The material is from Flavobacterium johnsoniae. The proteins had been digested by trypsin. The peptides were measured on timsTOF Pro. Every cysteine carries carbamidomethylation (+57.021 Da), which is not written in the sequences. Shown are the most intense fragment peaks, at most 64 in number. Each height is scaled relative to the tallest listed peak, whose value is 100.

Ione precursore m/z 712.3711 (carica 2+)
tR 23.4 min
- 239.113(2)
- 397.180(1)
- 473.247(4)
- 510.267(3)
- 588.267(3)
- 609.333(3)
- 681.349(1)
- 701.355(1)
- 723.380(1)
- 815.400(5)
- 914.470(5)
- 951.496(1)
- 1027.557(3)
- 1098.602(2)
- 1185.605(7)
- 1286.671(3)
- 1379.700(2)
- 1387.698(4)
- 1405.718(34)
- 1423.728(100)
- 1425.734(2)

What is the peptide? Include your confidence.
HTSALVNIN[Deamidated]GSPGR
Match probability: 0.99

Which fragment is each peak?
y(5) 473.247
y(6) +N[Deamidated] 588.267
y(7) +I 701.355
y(8) +N 815.400
y(9) +V 914.470
y(10) +L 1027.557
y(11) +A 1098.602
y(12) +S 1185.605
y(13) +T 1286.671
b(2) +HT 239.113
b(4) +SA 397.180
b(5) +L 510.267
b(6) +V 609.333
b(7) +N 723.380
b(9) +IN[Deamidated] 951.496
precursor 1423.728

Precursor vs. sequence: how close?
Referenced to the computed m/z of 712.3680, the error is +4.3 ppm.

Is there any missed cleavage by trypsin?
Missed sites: 0.

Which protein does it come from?
Iron complex outermembrane recepter protein (SAMN05444388_101451, A0A1M5GK54), residues 121 to 134; the same sequence is also encoded elsewhere (other genes: 1).